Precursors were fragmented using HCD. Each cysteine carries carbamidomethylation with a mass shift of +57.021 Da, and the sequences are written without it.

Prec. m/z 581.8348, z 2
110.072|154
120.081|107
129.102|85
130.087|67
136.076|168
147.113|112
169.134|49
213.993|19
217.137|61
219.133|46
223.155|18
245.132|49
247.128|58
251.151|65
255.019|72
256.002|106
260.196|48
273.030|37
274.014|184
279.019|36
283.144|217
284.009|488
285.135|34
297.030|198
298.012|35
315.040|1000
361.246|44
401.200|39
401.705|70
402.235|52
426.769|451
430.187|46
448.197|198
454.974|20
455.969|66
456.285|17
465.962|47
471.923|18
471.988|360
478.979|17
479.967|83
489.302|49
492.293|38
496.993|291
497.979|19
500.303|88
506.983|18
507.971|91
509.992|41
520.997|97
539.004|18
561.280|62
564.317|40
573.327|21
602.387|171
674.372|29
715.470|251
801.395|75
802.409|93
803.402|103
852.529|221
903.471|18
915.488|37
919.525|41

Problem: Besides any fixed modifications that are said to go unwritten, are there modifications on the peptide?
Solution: No, nothing to report.

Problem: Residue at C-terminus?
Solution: K = lysine.

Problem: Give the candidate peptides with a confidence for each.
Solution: YFHLLQTLK - 99%

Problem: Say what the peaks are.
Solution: 147.113 y1; 260.196 y2; 361.246 y3; 489.302 y4; 602.387 y5; 715.470 y6; 852.529 y7; 426.769 y7(2+); 500.303 y8(2+); 448.197 b3; 561.280 b4; 903.471 b7; 129.102 y1-H2O; 130.087 y1-NH3; 430.187 b3-H2O; 283.144 a2; 492.293 int. HLLQ; 110.072 Imm-H; 120.081 Imm-F; 136.076 Imm-Y

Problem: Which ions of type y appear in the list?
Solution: y1, y2, y3, y4, y5, y6, y7 and y8.

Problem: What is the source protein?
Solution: Fanconi anemia group G protein (FANCG, O15287), residues 551 to 559.

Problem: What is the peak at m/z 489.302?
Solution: The signal at m/z 489.302 corresponds to y4, namely the last 4 residues (QTLK), charge 1+.

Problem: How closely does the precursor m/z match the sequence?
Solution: The calculated value is m/z 581.8346, and the resulting error is +0.4 ppm.